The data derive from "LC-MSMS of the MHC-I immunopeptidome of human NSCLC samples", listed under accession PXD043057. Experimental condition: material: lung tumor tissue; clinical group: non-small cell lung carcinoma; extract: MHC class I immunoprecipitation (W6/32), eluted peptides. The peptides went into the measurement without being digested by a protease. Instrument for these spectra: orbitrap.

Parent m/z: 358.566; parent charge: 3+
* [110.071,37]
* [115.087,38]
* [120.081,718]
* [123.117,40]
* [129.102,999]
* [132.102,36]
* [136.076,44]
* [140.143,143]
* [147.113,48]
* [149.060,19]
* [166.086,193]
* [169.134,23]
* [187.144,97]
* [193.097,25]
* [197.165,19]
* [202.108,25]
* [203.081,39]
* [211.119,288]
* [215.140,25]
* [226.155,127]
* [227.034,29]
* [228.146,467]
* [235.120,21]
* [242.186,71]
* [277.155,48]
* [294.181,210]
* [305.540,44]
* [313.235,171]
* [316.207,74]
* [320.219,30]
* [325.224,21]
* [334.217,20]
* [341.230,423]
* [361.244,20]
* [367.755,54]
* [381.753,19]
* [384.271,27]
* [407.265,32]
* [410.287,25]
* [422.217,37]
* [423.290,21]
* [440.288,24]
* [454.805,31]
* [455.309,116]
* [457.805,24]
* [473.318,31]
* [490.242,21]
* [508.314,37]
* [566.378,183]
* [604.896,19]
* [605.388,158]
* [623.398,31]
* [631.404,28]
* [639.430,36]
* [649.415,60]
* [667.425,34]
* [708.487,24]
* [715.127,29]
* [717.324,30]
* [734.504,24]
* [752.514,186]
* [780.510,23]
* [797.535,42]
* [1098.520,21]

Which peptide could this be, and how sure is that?
ARIPKTLKF (99%)

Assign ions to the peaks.
Imm-F (120.081); y1 (166.086); internal-TL-CO (187.144); b2-NH3 (211.119); internal-TL (215.140); internal-PK (226.155); b2 (228.146); internal-LK (242.186); y2-NH3 (277.155); y2 (294.181); a3 (313.235); b6++ (334.217); b3 (341.230); b7-H2O++ (381.753); y3 (407.265); internal-IPKT (440.288); b8++ (454.805); y4 (508.314); b5 (566.378); a6 (639.430); b6-H2O (649.415); b6 (667.425); a7 (752.514); b7 (780.510)

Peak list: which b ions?
b2, b3, b5, b6, b7 and b8.

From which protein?
Tumor necrosis factor receptor superfamily member 10C (TNFRSF10C, O14798), residues 2 to 10.